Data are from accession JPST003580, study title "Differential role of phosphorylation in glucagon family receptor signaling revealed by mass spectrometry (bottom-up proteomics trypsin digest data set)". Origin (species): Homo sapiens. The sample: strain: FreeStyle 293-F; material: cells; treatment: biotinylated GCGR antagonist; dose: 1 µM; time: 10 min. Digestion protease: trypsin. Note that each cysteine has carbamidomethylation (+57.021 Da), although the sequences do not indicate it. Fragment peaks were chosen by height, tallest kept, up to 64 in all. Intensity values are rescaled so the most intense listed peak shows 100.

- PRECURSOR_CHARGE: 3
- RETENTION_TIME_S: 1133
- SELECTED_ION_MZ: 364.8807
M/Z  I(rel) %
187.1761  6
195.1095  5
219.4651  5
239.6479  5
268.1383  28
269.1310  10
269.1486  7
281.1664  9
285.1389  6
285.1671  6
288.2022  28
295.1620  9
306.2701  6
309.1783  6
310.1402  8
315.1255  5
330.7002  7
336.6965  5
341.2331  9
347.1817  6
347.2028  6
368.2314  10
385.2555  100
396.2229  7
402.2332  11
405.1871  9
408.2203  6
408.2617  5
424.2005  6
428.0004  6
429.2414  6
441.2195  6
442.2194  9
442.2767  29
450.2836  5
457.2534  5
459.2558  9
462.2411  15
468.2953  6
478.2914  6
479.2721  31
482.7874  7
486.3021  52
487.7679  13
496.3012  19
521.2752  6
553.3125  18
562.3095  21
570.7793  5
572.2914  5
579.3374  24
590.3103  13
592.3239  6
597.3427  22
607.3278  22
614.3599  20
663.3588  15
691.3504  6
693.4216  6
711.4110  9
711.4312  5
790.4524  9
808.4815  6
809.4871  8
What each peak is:
ion	m/z
b(2)-17	268.1383
b(2)	285.1671
y(2)	288.2022
b(5)-18(2+)	295.1620
y(6)-18(2+)	347.2028
y(3)-17	368.2314
y(3)	385.2555
y(7)-17(2+)	396.2229
b(4)-17	462.2411
y(4)-18	468.2953
b(4)	479.2721
y(8)(2+)	482.7874
y(4)	486.3021
a(5)	579.3374
b(5)	607.3278
y(5)	614.3599
b(6)-17	691.3504
y(6)	711.4110
y(7)-18	790.4524
Rank 1: QRPPQTPLR
Match probability: 99%
Modifications: none
Elemental formula: C47H81N17O13
Calculated mass: 1091.6200 Da
Mass error: +0.3 ppm
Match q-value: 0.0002
Protein match: Constitutive coactivator of PPAR-gamma-like protein 1 (FAM120A, Q9NZB2)